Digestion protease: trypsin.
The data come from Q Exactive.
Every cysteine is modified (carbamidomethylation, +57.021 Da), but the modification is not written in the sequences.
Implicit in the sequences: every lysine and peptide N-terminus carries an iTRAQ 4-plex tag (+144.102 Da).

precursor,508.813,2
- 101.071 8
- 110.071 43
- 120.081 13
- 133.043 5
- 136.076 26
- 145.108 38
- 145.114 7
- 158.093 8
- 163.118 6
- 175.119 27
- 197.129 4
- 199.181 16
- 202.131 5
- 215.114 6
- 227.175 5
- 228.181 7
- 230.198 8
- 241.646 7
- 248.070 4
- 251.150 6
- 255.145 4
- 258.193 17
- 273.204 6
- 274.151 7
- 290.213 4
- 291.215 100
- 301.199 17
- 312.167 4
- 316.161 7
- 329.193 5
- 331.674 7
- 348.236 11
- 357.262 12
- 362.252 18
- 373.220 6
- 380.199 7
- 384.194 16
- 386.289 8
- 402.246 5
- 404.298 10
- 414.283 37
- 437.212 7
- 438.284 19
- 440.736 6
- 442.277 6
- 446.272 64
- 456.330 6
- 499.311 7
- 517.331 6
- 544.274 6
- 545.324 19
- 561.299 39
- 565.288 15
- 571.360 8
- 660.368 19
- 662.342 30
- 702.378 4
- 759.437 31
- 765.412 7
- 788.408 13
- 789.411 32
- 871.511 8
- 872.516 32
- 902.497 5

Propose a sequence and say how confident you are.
{"IVVN[+0.9840]LTGR": 0.99}

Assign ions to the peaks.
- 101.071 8 n/a
- 110.071 43 n/a
- 120.081 13 n/a
- 133.043 5 n/a
- 136.076 26 n/a
- 145.108 38 intact tag
- 145.114 7 n/a
- 158.093 8 y1-NH3
- 163.118 6 n/a
- 175.119 27 y1
- 197.129 4 n/a
- 199.181 16 n/a
- 202.131 5 n/a
- 215.114 6 y2-NH3
- 227.175 5 n/a
- 228.181 7 n/a
- 230.198 8 a1
- 241.646 7 n/a
- 248.070 4 n/a
- 251.150 6 n/a
- 255.145 4 n/a
- 258.193 17 b1
- 273.204 6 n/a
- 274.151 7 n/a
- 290.213 4 n/a
- 291.215 100 n/a
- 301.199 17 n/a
- 312.167 4 n/a
- 316.161 7 y3-NH3
- 329.193 5 n/a
- 331.674 7 n/a
- 348.236 11 n/a
- 357.262 12 b2
- 362.252 18 n/a
- 373.220 6 n/a
- 380.199 7 n/a
- 384.194 16 n/a
- 386.289 8 n/a
- 402.246 5 n/a
- 404.298 10 n/a
- 414.283 37 n/a
- 437.212 7 n/a
- 438.284 19 n/a
- 440.736 6 n/a
- 442.277 6 n/a
- 446.272 64 y4
- 456.330 6 b3
- 499.311 7 n/a
- 517.331 6 n/a
- 544.274 6 y5-NH3
- 545.324 19 n/a
- 561.299 39 y5
- 565.288 15 n/a
- 571.360 8 b4
- 660.368 19 y6
- 662.342 30 n/a
- 702.378 4 n/a
- 759.437 31 y7
- 765.412 7 n/a
- 788.408 13 n/a
- 789.411 32 n/a
- 871.511 8 n/a
- 872.516 32 n/a
- 902.497 5 n/a

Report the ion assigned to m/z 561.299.
Assignment for m/z 561.299: y5, i.e. the last 5 residues (NLTGR), charge 1+.

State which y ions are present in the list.
y1, y4, y5, y6 and y7.

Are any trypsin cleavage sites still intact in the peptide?
No missed cleavages.

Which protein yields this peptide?
Small ribosomal subunit protein uS8 (Rps15a, P62245), residues 61 to 68.